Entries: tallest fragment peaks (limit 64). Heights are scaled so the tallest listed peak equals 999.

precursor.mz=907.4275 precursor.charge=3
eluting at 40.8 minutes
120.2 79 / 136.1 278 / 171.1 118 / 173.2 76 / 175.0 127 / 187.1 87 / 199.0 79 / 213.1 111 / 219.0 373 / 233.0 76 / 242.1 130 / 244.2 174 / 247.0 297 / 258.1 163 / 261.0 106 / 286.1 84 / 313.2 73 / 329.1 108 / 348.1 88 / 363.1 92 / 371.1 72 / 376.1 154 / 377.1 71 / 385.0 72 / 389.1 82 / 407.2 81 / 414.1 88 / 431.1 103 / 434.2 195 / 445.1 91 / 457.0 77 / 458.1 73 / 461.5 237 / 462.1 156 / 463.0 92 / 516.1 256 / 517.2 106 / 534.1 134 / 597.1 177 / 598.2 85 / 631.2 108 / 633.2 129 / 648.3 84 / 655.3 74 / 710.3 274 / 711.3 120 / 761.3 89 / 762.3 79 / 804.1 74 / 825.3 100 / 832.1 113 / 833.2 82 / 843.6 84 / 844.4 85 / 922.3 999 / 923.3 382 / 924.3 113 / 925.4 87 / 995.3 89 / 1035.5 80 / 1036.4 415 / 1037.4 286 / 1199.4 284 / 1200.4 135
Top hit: DMESAVQAYITALQYNPDLYC[Carbamidomethyl]VR
Confidence in the match: high, 99%
Modified residues: carbamidomethylation on C21
Chemical formula: C119H182N30O39S2
Explained intensity: 61%
Bonds covered: 14 of 22
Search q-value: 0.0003
Protein: UDP-N-acetylglucosamine--peptide N-acetylglucosaminyltransferase 110 kDa subunit (sxc, Q7KJA9)
Location: 167-189
Organism: Drosophila melanogaster
Residues the ladder does not order: D1-M2, S4-A5, A8-Y9, I10-Q14, C21-V22
Matched peaks: 175.0 = y1+ | 434.2 = y3+ | 597.1 = y4+ | 710.3 = y5+ | 825.3 = y6+ | 922.3 = y7+ | 1036.4 = y8+ | 1199.4 = y9+ | 247.0 = b2+ | 376.1 = b3+ | 534.1 = b5+ | 633.2 = b6+ | 761.3 = b7+ | 995.3 = b9+ | 1035.5 = y17-H2O++ | 445.1 = b4-H2O+ | 516.1 = b5-H2O+ | 219.0 = a2+ | 348.1 = a3+ | 136.1 = Imm-Y | 517.2 = b5-H2O+ isotope | 598.2 = y4+ isotope | 711.3 = y5+ isotope | 923.3 = y7+ isotope | 1037.4 = y8+ isotope | 1200.4 = y9+ isotope

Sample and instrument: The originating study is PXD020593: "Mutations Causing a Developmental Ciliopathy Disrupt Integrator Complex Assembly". Species in the dataset: Drosophila melanogaster and Homo sapiens. Sample conditions: strain: S2. Digested with trypsin. What were the spectra measured on? Orbitrap Fusion. Expect fragment mass errors of up to 0.5 m/z.